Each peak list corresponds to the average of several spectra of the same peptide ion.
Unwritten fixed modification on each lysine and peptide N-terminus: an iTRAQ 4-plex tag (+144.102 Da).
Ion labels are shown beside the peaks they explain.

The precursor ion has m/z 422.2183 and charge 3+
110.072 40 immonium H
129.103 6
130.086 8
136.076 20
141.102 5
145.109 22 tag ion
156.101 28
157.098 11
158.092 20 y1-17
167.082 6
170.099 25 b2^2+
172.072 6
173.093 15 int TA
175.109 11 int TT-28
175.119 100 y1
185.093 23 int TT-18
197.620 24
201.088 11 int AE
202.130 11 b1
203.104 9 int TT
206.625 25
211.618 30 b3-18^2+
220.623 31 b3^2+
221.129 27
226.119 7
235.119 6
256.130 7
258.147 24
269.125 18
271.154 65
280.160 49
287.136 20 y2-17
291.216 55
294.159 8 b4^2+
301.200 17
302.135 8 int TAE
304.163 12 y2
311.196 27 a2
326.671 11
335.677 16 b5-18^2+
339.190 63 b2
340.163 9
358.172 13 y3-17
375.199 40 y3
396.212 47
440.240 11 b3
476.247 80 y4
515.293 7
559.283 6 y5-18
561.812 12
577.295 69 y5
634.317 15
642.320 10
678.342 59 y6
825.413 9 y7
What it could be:
* GHTFTTTAER [confident]
PTMs: only the fixed ones | Elemental formula: C51[13C]3H85N16[15N]O18 | Calculated mass: 1263.6329 Da | Backbone bonds with an ion: 9 of 9 | Protein match: Actin-2 (ACT2, Q8ILW9) | Protein's organism: Plasmodium falciparum

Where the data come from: The material is from Plasmodium falciparum. Fragment ions were generated by HCD.